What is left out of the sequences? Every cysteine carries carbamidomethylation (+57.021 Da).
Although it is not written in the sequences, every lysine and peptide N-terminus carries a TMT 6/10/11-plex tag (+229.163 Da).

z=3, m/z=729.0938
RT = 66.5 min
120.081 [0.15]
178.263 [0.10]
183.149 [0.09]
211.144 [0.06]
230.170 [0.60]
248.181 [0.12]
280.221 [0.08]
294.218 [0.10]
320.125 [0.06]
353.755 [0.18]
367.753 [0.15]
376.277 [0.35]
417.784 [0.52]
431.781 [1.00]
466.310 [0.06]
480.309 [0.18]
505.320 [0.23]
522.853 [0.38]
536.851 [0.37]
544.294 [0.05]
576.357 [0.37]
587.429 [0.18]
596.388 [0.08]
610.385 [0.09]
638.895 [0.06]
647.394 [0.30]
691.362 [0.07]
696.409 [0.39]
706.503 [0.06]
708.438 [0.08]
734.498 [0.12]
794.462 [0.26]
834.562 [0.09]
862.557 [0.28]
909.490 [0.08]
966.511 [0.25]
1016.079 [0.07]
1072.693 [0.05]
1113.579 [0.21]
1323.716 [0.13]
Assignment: KFQPLFGDFAAEK [firm, 99%]
Mods: only the fixed ones
Precursor mass error: +2.0 ppm
Explained intensity: 78%
Bond coverage: 12 of 12
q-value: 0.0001
Peak labels: 120.081: Imm-F | 183.149: internal-PL-28 | 211.144: internal-PL | 230.170: whole tag | 294.218: b1(2+) | 320.125: internal-FGD | 367.753: b2(2+) | 376.277: y1 | 431.781: b3(2+) | 480.309: b4(2+) | 505.320: y2 | 536.851: b5(2+) | 576.357: y3 | 587.429: b1 | 610.385: b6(2+) | 638.895: b7(2+) | 647.394: y4 | 696.409: b8(2+) | 706.503: a2 | 734.498: b2 | 794.462: y5 | 834.562: a3 | 862.557: b3 | 909.490: y6 | 966.511: y7 | 1072.693: b5 | 1113.579: y8 | 1323.716: y10

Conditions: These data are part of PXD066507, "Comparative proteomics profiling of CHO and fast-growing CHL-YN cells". Source organism: Cricetulus griseus. Sample conditions: tmt channels: CHO-K1-IgG cells, CHL-YN-IgG cells, lung tissue (triplicates); fraction: 24. Digest: trypsin. Spectra were acquired by HCD fragmentation; the instrument was Orbitrap Fusion Lumos.